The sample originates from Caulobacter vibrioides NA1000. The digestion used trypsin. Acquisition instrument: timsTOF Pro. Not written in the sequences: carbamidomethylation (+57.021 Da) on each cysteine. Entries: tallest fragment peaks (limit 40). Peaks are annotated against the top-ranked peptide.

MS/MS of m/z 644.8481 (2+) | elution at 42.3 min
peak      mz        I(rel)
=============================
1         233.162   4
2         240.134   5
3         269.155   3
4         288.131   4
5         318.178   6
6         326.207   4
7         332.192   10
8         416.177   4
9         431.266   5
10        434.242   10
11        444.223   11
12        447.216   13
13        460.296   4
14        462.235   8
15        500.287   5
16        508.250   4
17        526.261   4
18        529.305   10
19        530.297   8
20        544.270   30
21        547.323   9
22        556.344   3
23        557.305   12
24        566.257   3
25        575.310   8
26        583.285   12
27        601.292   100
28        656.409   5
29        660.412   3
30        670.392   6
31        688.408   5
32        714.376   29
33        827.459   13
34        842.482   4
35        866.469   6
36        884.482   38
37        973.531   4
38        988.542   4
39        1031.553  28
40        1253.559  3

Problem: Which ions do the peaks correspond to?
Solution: 240.134 [b3-H2O], 318.178 [internal IFG], 332.192 [y4], 431.266 [internal IFGL], 434.242 [a5], 444.223 [b5-H2O], 447.216 [y5], 462.235 [b5], 544.270 [y6], 547.323 [a6], 557.305 [b6-H2O], 575.310 [b6], 601.292 [y7], 670.392 [b7-H2O], 688.408 [b7], 714.376 [y8], 827.459 [y9], 842.482 [b9], 884.482 [y10], 1031.553 [y11]

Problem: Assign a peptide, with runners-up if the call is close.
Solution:
* GSIFGLLGPN[Deamidated]GAGK (prob. 0.98)

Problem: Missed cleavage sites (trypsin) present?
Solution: Zero missed sites.

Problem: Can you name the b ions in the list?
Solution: b5, b6, b7 and b9.

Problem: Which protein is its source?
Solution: ABC transporter ATP-binding protein (CCNA_00188, A0A0H3C4N4), residues 39 to 52.